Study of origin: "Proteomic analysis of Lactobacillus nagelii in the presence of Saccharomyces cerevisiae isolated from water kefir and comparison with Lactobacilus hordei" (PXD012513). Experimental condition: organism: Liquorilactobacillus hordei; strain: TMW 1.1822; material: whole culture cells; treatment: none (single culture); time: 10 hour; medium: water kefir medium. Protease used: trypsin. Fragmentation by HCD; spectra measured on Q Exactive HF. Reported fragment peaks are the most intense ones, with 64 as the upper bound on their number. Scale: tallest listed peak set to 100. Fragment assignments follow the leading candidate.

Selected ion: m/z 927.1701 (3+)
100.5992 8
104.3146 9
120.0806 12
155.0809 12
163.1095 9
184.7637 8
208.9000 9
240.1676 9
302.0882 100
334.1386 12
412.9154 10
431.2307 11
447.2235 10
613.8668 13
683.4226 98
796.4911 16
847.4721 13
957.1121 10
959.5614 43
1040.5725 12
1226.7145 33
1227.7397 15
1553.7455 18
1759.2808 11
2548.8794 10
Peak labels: [(683.42, "y7"), (959.56, "y9"), (1226.71, "y12"), (1553.75, "b14"), (796.49, "y8"), (613.87, "y12²⁺"), (334.14, "b3"), (120.08, "immonium F"), (155.08, "internal PG"), (447.22, "b4")]
First choice: FADIMEPGHIVTIEPGIYIPGIAGIR
Reliability: tentative, 60%
Alternatives: another sequence or form [tentative, 40%]
Measured neutral mass: 2778.488 Da